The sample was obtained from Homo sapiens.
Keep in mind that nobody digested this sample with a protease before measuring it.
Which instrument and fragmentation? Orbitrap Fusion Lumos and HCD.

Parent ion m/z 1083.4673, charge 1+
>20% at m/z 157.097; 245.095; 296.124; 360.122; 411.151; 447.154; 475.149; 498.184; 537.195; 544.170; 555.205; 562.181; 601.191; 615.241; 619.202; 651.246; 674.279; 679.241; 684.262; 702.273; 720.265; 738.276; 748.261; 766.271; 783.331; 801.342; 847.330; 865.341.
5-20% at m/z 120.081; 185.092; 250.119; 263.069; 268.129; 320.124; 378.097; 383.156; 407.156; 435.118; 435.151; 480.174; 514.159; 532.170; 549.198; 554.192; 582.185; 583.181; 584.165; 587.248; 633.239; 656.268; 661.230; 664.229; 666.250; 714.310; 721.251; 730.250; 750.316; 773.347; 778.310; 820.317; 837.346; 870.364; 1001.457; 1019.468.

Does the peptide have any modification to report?
Yes, the peptide has oxidation on M3.

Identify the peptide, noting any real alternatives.
* SPM[+15.9949]DDGFVSL (very high, 99%)

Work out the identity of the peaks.
185.092,b2
447.154,b4
562.181,b5
619.202,b6
766.271,b7
865.341,b8
268.129,b3-CH4SO
383.156,b4-CH4SO
498.184,b5-CH4SO
544.170,b5-H2O
555.205,b6-CH4SO
601.191,b6-H2O
702.273,b7-CH4SO
748.261,b7-H2O
801.342,b8-CH4SO
847.330,b8-H2O
157.097,a2
738.276,a7
837.346,a8
1019.468,p-CH4SO
320.124,internal-DGF
360.122,internal-PM[+15.9949]D
378.097,internal-M[+15.9949]DD
435.118,internal-M[+15.9949]DDG
435.151,internal-DDGF
475.149,internal-PM[+15.9949]DD
532.170,internal-PM[+15.9949]DDG
679.241,internal-PM[+15.9949]DDGF
120.081,immonium F

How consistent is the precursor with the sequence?
Calculated m/z 1083.4663 implies an error of +0.9 ppm.